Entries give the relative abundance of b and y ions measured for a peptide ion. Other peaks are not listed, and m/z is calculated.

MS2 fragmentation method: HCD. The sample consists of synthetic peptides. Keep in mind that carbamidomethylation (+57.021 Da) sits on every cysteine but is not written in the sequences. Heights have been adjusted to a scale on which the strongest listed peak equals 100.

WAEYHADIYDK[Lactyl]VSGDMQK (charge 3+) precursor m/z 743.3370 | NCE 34
136.0755	65	immonium Y
147.1128	28	y1
258.1237	6	b2
275.1714	12	y2
406.2119	17	y3
521.2388	6	y4
578.2603	23	y5
665.2923	100	y6
687.2885	17	b5
758.3256	10	b6
764.3607	46	y7
839.8907	22	y14++
873.3526	18	b7
964.4768	14	y8
986.4366	28	b8
1079.5038	16	y9
1149.5000	10	b9
1264.5270	35	b10
1464.6431	9	b11

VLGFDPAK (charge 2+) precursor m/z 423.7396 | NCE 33
147.1128	24	y1
213.1598	9	b2
218.1499	11	y2
270.1812	1	b3
315.2027	100	y3
430.2296	10	y4
577.2980	3	y5
634.3195	49	y6
747.4036	20	y7

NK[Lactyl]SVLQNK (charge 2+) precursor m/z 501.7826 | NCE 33
147.1128	10	y1
261.1557	1	y2
301.1870	2	y5++
315.1663	18	b2
344.7030	1	y6++
389.2143	86	y3
402.1983	2	b3
428.7298	2	b7++
501.2667	1	b4
502.2984	90	y4
601.3668	52	y5
688.3988	100	y6
856.4523	1	b7

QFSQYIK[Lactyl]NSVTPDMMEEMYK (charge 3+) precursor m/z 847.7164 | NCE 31
147.1128	20	y1
276.1343	22	b2
310.1761	14	y2
363.1663	23	b3
441.2166	15	y3
484.2478	16	b7++
491.2249	15	b4
570.2592	13	y4
584.7853	3	b9++
587.2349	42	y9++
654.2882	14	b5
684.8433	1	b11++
687.2929	1	y11++
699.3018	16	y5
767.3723	28	b6
830.3423	13	y6
921.9237	4	b15++
961.3828	28	y7
967.4883	3	b7
986.4449	3	b16++
1076.4097	20	y8
1081.5312	1	b8
1133.5074	1	y18++
1168.5634	7	b9
1173.4625	100	y9
1267.6317	8	b10
1274.5101	65	y10
1368.6794	1	b11
1373.5786	6	y11
1460.6106	2	y12